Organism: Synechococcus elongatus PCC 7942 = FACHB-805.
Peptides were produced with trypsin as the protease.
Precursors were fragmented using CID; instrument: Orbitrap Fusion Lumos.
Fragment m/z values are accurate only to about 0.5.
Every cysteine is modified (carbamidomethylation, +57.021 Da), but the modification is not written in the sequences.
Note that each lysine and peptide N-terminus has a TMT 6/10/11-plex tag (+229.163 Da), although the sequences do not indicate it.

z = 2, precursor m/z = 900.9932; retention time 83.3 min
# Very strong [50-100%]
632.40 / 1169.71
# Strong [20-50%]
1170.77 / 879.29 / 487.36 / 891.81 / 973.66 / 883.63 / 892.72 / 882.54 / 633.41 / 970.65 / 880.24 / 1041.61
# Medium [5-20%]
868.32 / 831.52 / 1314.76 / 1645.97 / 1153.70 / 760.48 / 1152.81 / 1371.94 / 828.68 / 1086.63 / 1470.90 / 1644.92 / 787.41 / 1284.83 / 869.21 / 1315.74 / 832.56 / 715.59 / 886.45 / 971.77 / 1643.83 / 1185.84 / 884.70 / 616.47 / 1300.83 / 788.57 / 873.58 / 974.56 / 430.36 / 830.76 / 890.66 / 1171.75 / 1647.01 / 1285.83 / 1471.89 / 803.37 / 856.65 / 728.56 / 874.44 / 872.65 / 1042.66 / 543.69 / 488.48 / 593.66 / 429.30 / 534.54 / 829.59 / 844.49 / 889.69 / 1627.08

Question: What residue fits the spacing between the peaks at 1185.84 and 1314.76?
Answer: The spacing of 128.92 matches glutamate (E), whose residue mass is 129.04.

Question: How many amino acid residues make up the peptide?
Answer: Residues: 15.

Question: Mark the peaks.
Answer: 487.36 y5; 616.47 y6; 715.59 y7; 828.68 y8; 970.65 y10; 1041.61 y11; 1169.71 y12; 1284.83 y13; 1470.90 y14; 632.40 b3; 760.48 b4; 831.52 b5; 973.66 b7; 1086.63 b8; 1185.84 b9; 1314.76 b10; 1627.08 b14; 882.54 y9-NH3; 488.48 y5 isotope; 633.41 b3 isotope; 829.59 y8 isotope; 832.56 b5 isotope; 971.77 y10 isotope; 974.56 b7 isotope; 1042.66 y11 isotope; 1170.77 y12 isotope; 1285.83 y13 isotope; 1315.74 b10 isotope; 1471.89 y14 isotope

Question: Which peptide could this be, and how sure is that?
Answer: TWDQAAALVEAGAIR
Confidence: very strong